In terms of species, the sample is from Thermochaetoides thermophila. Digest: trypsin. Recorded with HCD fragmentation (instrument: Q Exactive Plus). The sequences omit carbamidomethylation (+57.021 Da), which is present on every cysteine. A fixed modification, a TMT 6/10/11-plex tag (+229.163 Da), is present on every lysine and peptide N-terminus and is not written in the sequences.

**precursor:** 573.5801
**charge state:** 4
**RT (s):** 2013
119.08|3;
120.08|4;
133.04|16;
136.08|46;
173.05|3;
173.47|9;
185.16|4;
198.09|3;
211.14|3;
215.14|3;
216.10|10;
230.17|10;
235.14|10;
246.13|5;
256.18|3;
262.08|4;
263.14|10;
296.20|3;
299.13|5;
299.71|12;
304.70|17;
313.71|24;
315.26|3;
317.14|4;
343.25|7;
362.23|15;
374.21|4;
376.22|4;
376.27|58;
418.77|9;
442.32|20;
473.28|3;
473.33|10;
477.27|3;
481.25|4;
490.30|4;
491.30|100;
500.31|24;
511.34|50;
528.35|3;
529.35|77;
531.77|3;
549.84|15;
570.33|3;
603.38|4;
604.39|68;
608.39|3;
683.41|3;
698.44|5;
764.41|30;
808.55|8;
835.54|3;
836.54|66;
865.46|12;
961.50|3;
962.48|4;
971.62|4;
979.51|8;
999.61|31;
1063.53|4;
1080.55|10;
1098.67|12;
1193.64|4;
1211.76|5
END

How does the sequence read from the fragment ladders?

The 4+ precursor ion, m/z 573.5801, has neutral mass 2290.291 Da.

y ions: C-terminus first, starting mass water plus a proton (19.018):
y1 376.27: +357.25 = K(+229.16)
y2 491.30: +115.03 = D
y3 604.39: +113.09 = L/I
y4 764.41: +160.02 = C(+57.02)
y5 865.46: +101.05 = T
y6 979.51: +114.05 = N
y7 1080.55: +101.04 = T
y8 1193.64: +113.09 = L/I
Beyond the last y ion, up to the whole peptide (MH+): 1097.66 = unidentified residues

Here is the b series, read from the N-terminus and starting from a proton (1.007):
b1 343.25: +342.24 = L/I with the terminal +229.16
b2 442.32: +99.07 = V
b3 529.35: +87.03 = S
b 836.54: +307.19 = unidentified residues
b 999.61: +163.07 = Y
b 1098.67: +99.06 = V
b 1211.76: +113.09 = L/I

Partial sequence: LVS[gap 307.19]YVLTNTCLDK. L is written for L/I.

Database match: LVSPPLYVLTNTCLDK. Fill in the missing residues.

- PPL: calculated 307.190, observed 307.19
The whole peptide comes to 2290.301 Da, against 2290.291 measured.

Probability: 99%
Peak identities: imm C(cam) at 133.04, imm Y at 136.08, int TN-H2O at 198.09, int PL at 211.14, int LT at 215.14, int TN at 216.10, intact tag at 230.17, int YV-CO at 235.14, int TC at 262.08, int YV at 263.14, int TNT-H2O at 299.13, a1 at 315.26, int TNT at 317.14, b1 at 343.25, int PLY at 374.21, int LYV at 376.22, y1 at 376.27, b2 at 442.32, int YVLT at 477.27, y6-H2O^2 at 481.25, y2 at 491.30, b3-H2O at 511.34, b3 at 529.35, y7-H2O^2 at 531.77, int PPLYV at 570.33, y3 at 604.39, b4-H2O at 608.39, int PPLYVL at 683.41, y4 at 764.41, a6 at 808.55, b6 at 836.54, y5 at 865.46, y6-H2O at 961.50, y6-NH3 at 962.48, y6 at 979.51, b7 at 999.61, y7-NH3 at 1063.53, y7 at 1080.55, b8 at 1098.67, y8 at 1193.64, b9 at 1211.76